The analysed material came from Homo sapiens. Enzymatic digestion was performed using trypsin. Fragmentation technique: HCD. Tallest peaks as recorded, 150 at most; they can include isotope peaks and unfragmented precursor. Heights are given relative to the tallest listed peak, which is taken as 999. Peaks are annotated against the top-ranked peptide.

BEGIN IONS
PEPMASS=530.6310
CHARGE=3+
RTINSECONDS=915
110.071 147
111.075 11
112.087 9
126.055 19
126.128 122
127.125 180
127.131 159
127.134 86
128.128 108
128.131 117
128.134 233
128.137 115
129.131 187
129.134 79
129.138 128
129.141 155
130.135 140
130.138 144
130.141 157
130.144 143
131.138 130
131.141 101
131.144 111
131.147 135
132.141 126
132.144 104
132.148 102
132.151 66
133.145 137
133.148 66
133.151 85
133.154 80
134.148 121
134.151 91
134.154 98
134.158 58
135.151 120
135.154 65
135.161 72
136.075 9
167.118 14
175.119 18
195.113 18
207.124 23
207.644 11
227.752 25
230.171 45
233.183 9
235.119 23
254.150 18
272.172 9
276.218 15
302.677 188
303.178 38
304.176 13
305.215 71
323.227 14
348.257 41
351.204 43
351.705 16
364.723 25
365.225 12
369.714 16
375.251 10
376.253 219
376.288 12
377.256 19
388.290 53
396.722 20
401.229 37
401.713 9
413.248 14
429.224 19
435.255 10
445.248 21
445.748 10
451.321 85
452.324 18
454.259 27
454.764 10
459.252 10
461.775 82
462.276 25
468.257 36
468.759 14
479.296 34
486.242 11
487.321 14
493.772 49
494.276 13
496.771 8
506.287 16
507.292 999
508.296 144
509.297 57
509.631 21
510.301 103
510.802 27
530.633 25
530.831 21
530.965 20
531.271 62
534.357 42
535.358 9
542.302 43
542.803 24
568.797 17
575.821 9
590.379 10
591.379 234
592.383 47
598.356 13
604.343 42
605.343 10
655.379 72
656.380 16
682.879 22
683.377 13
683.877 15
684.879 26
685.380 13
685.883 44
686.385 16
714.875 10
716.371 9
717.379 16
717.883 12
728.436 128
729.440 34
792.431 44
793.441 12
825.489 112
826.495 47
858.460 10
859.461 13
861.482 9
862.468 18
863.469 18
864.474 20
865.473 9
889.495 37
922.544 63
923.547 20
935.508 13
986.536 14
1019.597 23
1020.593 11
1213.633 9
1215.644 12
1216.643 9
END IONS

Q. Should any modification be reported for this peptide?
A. Yes, specifically a TMTpro tag on the N-terminus, oxidation on M8 and a TMTpro tag on K9.

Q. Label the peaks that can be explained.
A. 451.32 y1, 598.36 y2, 655.38 y3, 792.43 y4, 396.72 y4^2, 889.50 y5, 445.25 y5^2, 986.54 y6, 493.77 y6^2, 542.30 y7^2, 376.25 b1, 507.29 b2, 604.34 b3, 935.51 b6, 468.26 b6^2, 496.77 b7^2, 534.36 y2-CH4SO, 591.38 y3-CH4SO, 728.44 y4-CH4SO, 364.72 y4-CH4SO^2, 825.49 y5-CH4SO, 413.25 y5-CH4SO^2, 922.54 y6-CH4SO, 461.78 y6-CH4SO^2, 1019.60 y7-CH4SO, 510.30 y7-CH4SO^2, 459.25 b6-H2O^2, 348.26 a1, 479.30 a2, 509.30 p-CH4SO^3, 530.63 p^3, 167.12 int(PP-CO), 195.11 int(PP), 207.12 int(PH-CO), 235.12 int(PH), 429.22 int(PPPH), 110.07 imm. H, 305.22 tag ion, 126.13 reporter, 127.13 reporter, 127.13 reporter, 127.13 reporter, 128.13 reporter, 128.13 reporter, 128.13 reporter, 128.14 reporter, 129.13 reporter, 129.13 reporter, 129.14 reporter, 129.14 reporter, 130.14 reporter, 130.14 reporter, 130.14 reporter, 130.14 reporter, 131.14 reporter, 131.14 reporter, 131.14 reporter, 131.15 reporter, 132.14 reporter, 132.14 reporter, 132.15 reporter, 132.15 reporter, 133.15 reporter, 133.15 reporter, 133.15 reporter, 133.15 reporter, 134.15 reporter, 134.15 reporter, 134.15 reporter, 134.16 reporter, 135.15 reporter, 135.15 reporter, 135.16 reporter, 111.08 imm. H 13C, 365.23 y4-CH4SO^2 13C, 377.26 b1 13C, 445.75 y5^2 13C, 452.32 y1 13C, 462.28 y6-CH4SO^2 13C, 468.76 b6^2 13C, 494.28 y6^2 13C, 508.30 b2 13C, 509.63 p-CH4SO^3 13C, 510.80 y7-CH4SO^2 13C, 530.97 p^3 13C, 535.36 y2-CH4SO 13C, 542.80 y7^2 13C, 592.38 y3-CH4SO 13C, 605.34 b3 13C, 656.38 y3 13C, 729.44 y4-CH4SO 13C, 793.44 y4 13C, 826.50 y5-CH4SO 13C, 923.55 y6-CH4SO 13C, 1020.59 y7-CH4SO 13C

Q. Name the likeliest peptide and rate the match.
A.
1. [TMTpro]-AMPPPHGM[Oxidation]K[TMTpro] (confidence 0.99)

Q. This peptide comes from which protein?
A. SR-related and CTD-associated factor 4 (SCAF4, O95104), residues 898 to 906.

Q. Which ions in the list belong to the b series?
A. b1, b2, b3, b6 and b7.